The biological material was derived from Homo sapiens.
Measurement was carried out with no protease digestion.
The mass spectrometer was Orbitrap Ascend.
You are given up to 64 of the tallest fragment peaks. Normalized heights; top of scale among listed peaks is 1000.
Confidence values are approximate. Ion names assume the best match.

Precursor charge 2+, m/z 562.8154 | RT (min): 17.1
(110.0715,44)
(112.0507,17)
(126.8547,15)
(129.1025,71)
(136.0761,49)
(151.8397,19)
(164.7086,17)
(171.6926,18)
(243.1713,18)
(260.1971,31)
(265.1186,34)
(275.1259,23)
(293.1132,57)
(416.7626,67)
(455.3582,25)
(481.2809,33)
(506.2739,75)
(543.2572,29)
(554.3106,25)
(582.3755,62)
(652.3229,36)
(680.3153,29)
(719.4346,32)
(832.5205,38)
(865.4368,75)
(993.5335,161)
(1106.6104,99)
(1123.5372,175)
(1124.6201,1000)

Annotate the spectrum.
260.1971 -> y2 +KI, 582.3755 -> y5 +HGK, 719.4346 -> y6 +H, 832.5205 -> y7 +I, 416.7626 -> y7 2+, 481.2809 -> y8 2+ +E, 293.1132 -> b2 +YE, 543.2572 -> b4 +IH, 680.3153 -> b5 +H, 865.4368 -> b7 +GK, 993.5335 -> b8 +K, 243.1713 -> y2-NH3, 265.1186 -> a2, 652.3229 -> a5, 554.3106 -> parent-NH3 2+, 1124.6201 -> parent, 110.0715 -> H immonium, 136.0761 -> Y immonium

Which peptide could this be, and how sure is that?
YEIHHGKKI
Match probability: 99%

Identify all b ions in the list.
b2, b4, b5, b7 and b8.

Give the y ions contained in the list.
y2, y5, y6, y7 and y8.

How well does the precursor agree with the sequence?
The calculated m/z comes out at 562.8142, for an error of +2.1 ppm.

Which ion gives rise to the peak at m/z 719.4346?
m/z 719.4346 is labelled y6, which refers to the last 6 residues (HHGKKI), charge 1+.